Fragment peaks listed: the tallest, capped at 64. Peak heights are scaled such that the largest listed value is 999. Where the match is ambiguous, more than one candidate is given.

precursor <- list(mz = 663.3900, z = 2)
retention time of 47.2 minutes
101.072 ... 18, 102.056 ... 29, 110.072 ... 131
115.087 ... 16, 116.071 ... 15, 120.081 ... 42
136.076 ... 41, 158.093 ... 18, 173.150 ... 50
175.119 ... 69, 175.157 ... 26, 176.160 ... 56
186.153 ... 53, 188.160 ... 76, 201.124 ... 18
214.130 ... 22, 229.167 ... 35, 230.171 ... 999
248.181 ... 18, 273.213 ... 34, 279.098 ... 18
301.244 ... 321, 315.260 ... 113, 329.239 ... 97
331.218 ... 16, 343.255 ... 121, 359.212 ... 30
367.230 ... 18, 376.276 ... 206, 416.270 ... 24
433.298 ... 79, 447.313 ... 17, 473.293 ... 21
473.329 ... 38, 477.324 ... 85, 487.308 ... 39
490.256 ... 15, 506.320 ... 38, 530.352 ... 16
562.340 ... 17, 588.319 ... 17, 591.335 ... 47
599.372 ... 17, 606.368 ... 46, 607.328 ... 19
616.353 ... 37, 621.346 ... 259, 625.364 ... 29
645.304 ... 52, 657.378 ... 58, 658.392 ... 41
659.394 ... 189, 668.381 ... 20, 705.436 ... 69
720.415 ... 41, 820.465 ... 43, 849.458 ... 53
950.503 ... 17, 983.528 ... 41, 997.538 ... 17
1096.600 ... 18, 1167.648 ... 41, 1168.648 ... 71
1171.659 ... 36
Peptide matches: {"(+229.16)-LYDVETK(+229.16)": "99%"}
Mods: a TMT 6/10/11-plex tag on the N-terminus and a TMT 6/10/11-plex tag on K7
Calculated mass: 1324.7644 Da
Share of listed intensity explained: 50%
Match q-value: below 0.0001
Protein match: SCY1-like protein 2 (Scyl2, Q8CFE4)
Organism: Mus musculus
Observed mass: 1324.765 Da
Residues whose order the peaks leave open: none
Matched peaks:
102.056,imm E
136.076,imm Y
230.171,tag ion
315.260,a1
343.255,b1
376.276,y1
477.324,y2
506.320,b2
606.368,y3
621.346,b3
705.436,y4
720.415,b4
820.465,y5
849.458,b5
950.503,b6
983.528,y6

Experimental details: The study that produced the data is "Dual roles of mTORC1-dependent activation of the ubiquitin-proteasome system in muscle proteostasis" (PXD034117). Sampled organism(s): Mus musculus. Proteomics of mouse muscle with chronic mTORC1 stimulation through muscle-specific Tsc1 deletion, with or without PKB/Akt stimulation, compared with controls. The study tests how mTORC1 drives ubiquitin-proteasome system stimulation and muscle atrophy. The sample: material: skeletal muscle. enzyme=trypsin. Spectra were acquired on Q Exactive HF.